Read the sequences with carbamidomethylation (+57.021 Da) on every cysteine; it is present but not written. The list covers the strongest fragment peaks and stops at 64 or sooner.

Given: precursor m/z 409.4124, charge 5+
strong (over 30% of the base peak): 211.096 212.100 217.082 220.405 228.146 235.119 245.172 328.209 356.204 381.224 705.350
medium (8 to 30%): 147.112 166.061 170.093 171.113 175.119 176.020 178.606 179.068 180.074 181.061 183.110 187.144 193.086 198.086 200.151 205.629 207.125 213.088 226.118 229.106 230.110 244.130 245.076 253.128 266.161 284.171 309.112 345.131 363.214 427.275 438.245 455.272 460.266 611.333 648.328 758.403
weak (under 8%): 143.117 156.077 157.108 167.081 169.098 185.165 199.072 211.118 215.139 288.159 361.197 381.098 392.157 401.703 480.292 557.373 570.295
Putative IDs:
1. RAQVDEETLDKFMVPHK	0.99
Mods: none; Monoisotopic mass: 2042.0255 Da; Mass error: +0.1 ppm; Backbone bonds with an ion: 10 of 16; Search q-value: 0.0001; From protein: Tryptophan--tRNA ligase, cytoplasmic (WRS1, Q12109); Taxon: Saccharomyces cerevisiae; Residues whose order the peaks leave open: R1-A2, E6-K11
Fragment assignments: 147.11 = y1 | 284.17 = y2 | 381.22 = y3 | 480.29 = y4 | 611.33 = y5 | 758.40 = y6 | 228.15 = b2 | 356.20 = b3 | 178.61 = b3^2+ | 455.27 = b4 | 570.30 = b5 | 266.16 = y2-H2O | 363.21 = y3-H2O | 211.12 = b2-NH3 | 170.09 = b3-NH3^2+ | 438.25 = b4-NH3 | 200.15 = a2 | 328.21 = a3 | 427.28 = a4

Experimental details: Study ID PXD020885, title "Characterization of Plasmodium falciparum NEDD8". Biological source: Saccharomyces cerevisiae. Experimental condition: strain: BY4741; material: anti-HA immunoprecipitate of cell lysate; genotype: wild type; treatment: anti-HA immunoprecipitation; medium: YPD; extract: in-gel tryptic digest. Proteolysis was carried out with trypsin. How were the spectra acquired? On Q Exactive HF, using HCD.